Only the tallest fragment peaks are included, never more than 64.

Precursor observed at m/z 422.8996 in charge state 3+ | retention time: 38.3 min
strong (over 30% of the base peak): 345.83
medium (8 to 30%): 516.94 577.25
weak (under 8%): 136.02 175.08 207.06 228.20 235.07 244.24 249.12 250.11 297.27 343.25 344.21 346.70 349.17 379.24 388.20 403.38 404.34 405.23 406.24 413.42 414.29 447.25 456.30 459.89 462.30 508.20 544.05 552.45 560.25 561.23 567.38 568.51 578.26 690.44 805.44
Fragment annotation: {"343.25": "y3 +VPK", "690.44": "y6 +PHI", "345.83": "y6(2+)", "805.44": "y7 +D", "459.89": "y8(2+) +L", "516.94": "y9(2+) +N", "235.07": "b2 +YA", "175.08": "b3(2+) +N", "577.25": "b5 +LD", "406.24": "b7(2+) +PH", "560.25": "b5-17", "207.06": "a2", "561.23": "b5-17+i", "578.26": "b5+i"}
Peptide call: YANLDPHIVPK [99%]
Modified residues: none | Monoisotopic mass: 1265.6768 Da | Mass error: +0.1 ppm | Intensity explained: 78% | Cleavages seen: 6 of 10 | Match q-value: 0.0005 | Observed mass: 1265.677 Da | Order not shown by the fragments: Y1-A2, P6-H7, V9-K11

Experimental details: The sample was digested using trypsin. The measurements used LTQ Orbitrap Velos as the mass spectrometer and CID for fragmentation. Fragment tolerance: 0.5 m/z.